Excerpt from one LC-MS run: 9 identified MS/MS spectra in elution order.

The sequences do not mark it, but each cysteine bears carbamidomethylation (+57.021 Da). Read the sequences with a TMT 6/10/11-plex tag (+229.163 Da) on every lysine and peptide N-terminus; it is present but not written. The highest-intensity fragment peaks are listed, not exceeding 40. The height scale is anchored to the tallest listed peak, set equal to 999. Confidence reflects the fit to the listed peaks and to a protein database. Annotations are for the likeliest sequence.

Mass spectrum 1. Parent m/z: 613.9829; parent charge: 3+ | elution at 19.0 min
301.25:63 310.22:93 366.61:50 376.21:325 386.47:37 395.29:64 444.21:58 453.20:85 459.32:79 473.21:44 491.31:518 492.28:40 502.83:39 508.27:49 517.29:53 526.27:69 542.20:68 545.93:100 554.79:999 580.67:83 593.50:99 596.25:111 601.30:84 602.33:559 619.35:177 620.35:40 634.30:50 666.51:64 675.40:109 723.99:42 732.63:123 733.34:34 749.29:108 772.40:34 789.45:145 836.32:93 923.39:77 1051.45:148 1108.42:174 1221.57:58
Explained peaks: 376.21 is y1, 491.31 is y2, 619.35 is y3, 310.22 is y3(2+), 366.61 is y4(2+), 789.45 is y5, 395.29 is y5(2+), 459.32 is y6(2+), 502.83 is y7(2+), 634.30 is b4, 749.29 is b5, 836.32 is b6, 923.39 is b7, 1051.45 is b8, 526.27 is b8(2+), 1108.42 is b9, 554.79 is b9(2+), 1221.57 is b10, 675.40 is b11(2+), 473.21 is y2-H2O, 601.30 is y3-H2O, 772.40 is y5-NH3, 453.20 is b7-H2O(2+), 517.29 is b8-H2O(2+), 545.93 is b9-H2O(2+), 666.51 is b11-H2O(2+), 723.99 is b12-H2O(2+), 602.33 is b10-H2O(2+) or y3-NH3, 732.63 is b12(2+) or y4, 492.28 is y2 iso1, 620.35 is y3 iso1
Peptide candidates:
1. SDTTDSSQGLQDK (99%)
Elemental formula: C69[13C]8H128N18[15N]2O31
Mass error: +0.3 ppm
Protein: Zinc finger C3H1 domain-containing protein (ZFC3H1, O60293)
Residues the ladder does not order: S1-T4

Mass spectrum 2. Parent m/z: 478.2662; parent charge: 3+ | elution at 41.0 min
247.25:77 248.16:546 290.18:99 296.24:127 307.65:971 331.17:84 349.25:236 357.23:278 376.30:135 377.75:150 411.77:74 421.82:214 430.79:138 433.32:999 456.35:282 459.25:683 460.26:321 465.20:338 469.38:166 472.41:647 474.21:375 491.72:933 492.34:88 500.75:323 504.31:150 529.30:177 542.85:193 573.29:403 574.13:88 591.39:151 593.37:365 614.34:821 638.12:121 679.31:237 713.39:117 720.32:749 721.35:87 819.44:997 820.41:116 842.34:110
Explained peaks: 376.30 is y1, 433.32 is y2, 504.31 is y3, 591.39 is y4, 296.24 is y4(2+), 377.75 is y5(2+), 679.31 is b4, 842.34 is b5, 421.82 is b5(2+), 465.20 is b6(2+), 500.75 is b7(2+), 529.30 is b8(2+), 331.17 is b4-H2O(2+), 456.35 is b6-H2O(2+), 491.72 is b7-H2O(2+), 472.41 is prec-H2O(3+)
Peptide candidates:
1. SNTFYSAGK (99%)
Elemental formula: C59[13C]8H103N13[15N]2O19
Mass error: +0.3 ppm
Protein: THO complex subunit 1 (THOC1, Q96FV9)
Residues the ladder does not order: S1-F4

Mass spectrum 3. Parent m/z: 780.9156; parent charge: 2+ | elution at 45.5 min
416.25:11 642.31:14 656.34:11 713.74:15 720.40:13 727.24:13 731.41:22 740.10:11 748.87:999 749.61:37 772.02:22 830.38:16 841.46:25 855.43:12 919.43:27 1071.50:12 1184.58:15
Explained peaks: 416.25 is y3, 642.31 is y5, 841.46 is y8, 720.40 is b4, 919.43 is b7, 830.38 is b6-H2O, 772.02 is prec-H2O(2+)
Peptide candidates:
1. M[+15.9949]LTEAGAPELQR (90%)
Elemental formula: C63[13C]4H114N17[15N]O22S
Mass error: -0.9 ppm
Protein: ATP-dependent RNA helicase DDX51 (DDX51, Q8N8A6)
Residues the ladder does not order: M1-E4, A5-A7, P8-E9, L10-R12

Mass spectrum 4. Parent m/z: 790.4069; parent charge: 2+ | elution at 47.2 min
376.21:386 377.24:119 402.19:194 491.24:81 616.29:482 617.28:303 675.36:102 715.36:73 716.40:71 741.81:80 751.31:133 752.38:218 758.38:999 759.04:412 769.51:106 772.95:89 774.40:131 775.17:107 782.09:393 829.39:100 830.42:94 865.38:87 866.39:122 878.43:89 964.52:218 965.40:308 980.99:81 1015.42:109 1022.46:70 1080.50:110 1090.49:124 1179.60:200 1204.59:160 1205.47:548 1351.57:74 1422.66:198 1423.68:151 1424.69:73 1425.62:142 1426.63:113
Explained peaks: 376.21 is y1, 491.24 is y2, 751.31 is y4, 865.38 is y5, 964.52 is y6, 402.19 is b2, 616.29 is b4, 715.36 is b5, 829.39 is b6, 1204.59 is b9, 377.24 is y1 iso1
Peptide candidates:
1. GDVDVNMEDK (99%)
Elemental formula: C60[13C]8H112N14[15N]2O24S
Mass error: +1.7 ppm
Protein: 1-phosphatidylinositol 4,5-bisphosphate phosphodiesterase gamma-2 (PLCG2, P16885)
Residues the ladder does not order: G1-D2, V3-D4, M7-E8

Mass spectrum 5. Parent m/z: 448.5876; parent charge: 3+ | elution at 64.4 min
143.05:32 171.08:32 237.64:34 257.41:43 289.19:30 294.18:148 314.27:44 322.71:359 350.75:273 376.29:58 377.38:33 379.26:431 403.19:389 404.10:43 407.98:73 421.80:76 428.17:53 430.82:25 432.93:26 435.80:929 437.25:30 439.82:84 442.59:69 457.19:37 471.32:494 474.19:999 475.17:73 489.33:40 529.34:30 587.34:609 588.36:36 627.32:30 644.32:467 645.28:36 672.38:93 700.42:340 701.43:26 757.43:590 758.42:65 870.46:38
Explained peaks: 289.19 is y2, 403.19 is y3, 294.18 is y5(2+), 644.32 is y6, 322.71 is y6(2+), 700.42 is b4, 350.75 is b4(2+), 471.32 is b7(2+), 627.32 is y6-NH3, 672.38 is a4, 379.26 is y7(2+) or b5(2+), 435.80 is y8(2+) or b6(2+), 474.19 is y4 or b2, 587.34 is y5 or b3, 757.43 is y7 or b5, 404.10 is y3 iso1, 645.28 is y6 iso1, 701.43 is b4 iso1
Peptide candidates:
1. DEILGIANNR (99%)
Elemental formula: C54[13C]4H99N16[15N]O19
Mass error: +0.2 ppm
Protein: Fermitin family homolog 3 (FERMT3, Q86UX7)
Residues the ladder does not order: D1-L4, I6-A7, N9-R10

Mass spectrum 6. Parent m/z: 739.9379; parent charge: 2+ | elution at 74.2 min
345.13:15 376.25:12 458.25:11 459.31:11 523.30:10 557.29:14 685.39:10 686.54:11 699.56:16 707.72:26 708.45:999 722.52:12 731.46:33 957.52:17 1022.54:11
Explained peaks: 376.25 is y1, 523.30 is y2, 345.13 is b1, 458.25 is b2, 557.29 is b3, 685.39 is b4
Peptide candidates:
1. DIVQSAIM[+15.9949]K (90%)
Elemental formula: C59[13C]8H117N13[15N]2O19S
Mass error: +2.2 ppm
Protein: NBAS subunit of NRZ tethering complex (NBAS, A2RRP1)
Residues the ladder does not order: S5-I7

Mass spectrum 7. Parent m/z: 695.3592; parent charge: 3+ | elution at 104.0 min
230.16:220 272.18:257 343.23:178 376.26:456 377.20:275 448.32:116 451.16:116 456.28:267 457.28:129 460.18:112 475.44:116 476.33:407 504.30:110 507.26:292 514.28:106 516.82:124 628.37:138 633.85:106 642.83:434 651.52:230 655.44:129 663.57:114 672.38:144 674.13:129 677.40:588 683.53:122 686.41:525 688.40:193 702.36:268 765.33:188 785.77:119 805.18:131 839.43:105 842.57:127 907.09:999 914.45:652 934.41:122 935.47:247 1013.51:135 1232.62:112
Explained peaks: 272.18 is y2, 514.28 is y4, 628.37 is y5, 765.33 is y6, 935.47 is y8, 633.85 is y11(2+), 655.44 is b4, 785.77 is b12(2+), 842.57 is b13(2+), 907.09 is b14(2+), 651.52 is b10-H2O(2+), 839.43 is y15-NH3(2+) or y15-H2O(2+)
Peptide candidates:
1. CPPAYTMVGLHNLEPR (99%)
Elemental formula: C89[13C]4H147N24[15N]O25S2
Mass error: +0.6 ppm
Protein: Inactive tyrosine-protein kinase PRAG1 (PRAG1, Q86YV5)
Residues the ladder does not order: C1-A4, T6-V8, G9-L10, P15-R16

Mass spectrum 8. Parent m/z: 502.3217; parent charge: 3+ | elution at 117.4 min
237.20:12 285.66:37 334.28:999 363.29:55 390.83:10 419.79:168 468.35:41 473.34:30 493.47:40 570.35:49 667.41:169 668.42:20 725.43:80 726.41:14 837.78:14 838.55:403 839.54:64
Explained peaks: 473.34 is y2, 570.35 is y3, 285.66 is y3(2+), 667.41 is y4, 334.28 is y4(2+), 725.43 is b5, 363.29 is b5(2+), 838.55 is b6, 419.79 is b6(2+), 468.35 is b7(2+), 668.42 is y4 iso1, 726.41 is b5 iso1, 839.54 is b6 iso1
Peptide candidates:
1. VGPELLPPPK (90%)
Elemental formula: C66[13C]8H123N13[15N]2O17
Mass error: +0.1 ppm
Protein: DNA polymerase epsilon catalytic subunit A (POLE, Q07864)
Residues the ladder does not order: V1-L5, P9-K10

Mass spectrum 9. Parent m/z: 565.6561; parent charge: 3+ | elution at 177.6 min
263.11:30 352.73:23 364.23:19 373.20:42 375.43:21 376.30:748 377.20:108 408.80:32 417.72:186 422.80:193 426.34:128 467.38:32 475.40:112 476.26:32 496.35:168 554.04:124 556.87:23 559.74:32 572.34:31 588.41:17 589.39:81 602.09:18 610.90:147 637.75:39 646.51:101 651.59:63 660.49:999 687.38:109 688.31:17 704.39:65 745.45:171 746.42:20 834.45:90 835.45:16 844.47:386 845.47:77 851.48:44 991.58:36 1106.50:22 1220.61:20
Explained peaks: 376.30 is y1, 475.40 is y2, 589.39 is y3, 704.39 is y4, 352.73 is y4(2+), 851.48 is y5, 426.34 is y5(2+), 745.45 is b4, 373.20 is b4(2+), 844.47 is b5, 422.80 is b5(2+), 991.58 is b6, 496.35 is b6(2+), 1106.50 is b7, 554.04 is b7(2+), 1220.61 is b8, 660.49 is b9(2+), 572.34 is y3-NH3, 687.38 is y4-NH3, 834.45 is y5-NH3, 651.59 is b9-H2O(2+), 417.72 is y5-NH3(2+) or y5-H2O(2+), 377.20 is y1 iso1, 476.26 is y2 iso1, 688.31 is y4-NH3 iso1, 746.42 is b4 iso1, 835.45 is y5-NH3 iso1, 845.47 is b5 iso1
Peptide candidates:
1. LDTWVFDNVK (99%)
Elemental formula: C74[13C]8H125N15[15N]2O21
Mass error: +1.2 ppm
Protein: GPI ethanolamine phosphate transferase 1 (PIGN, O95427)
Residues the ladder does not order: L1-W4

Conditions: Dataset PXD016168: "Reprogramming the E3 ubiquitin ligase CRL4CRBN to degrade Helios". The biological material was derived from Homo sapiens. Sample conditions: run type: fraction series; strain: Jurkat; material: cells; health: T-cell acute lymphoblastic leukemia cell line; time: 4 hours; tmt channels: vehicle (DMSO) x3, ALV1 1 µM, ALV2 1 µM; fraction: 2. The proteins underwent trypsin digestion. The measurements used Orbitrap Fusion Lumos as the mass spectrometer and CID for fragmentation. Low-resolution MS/MS; allow 0.5 m/z on fragment masses.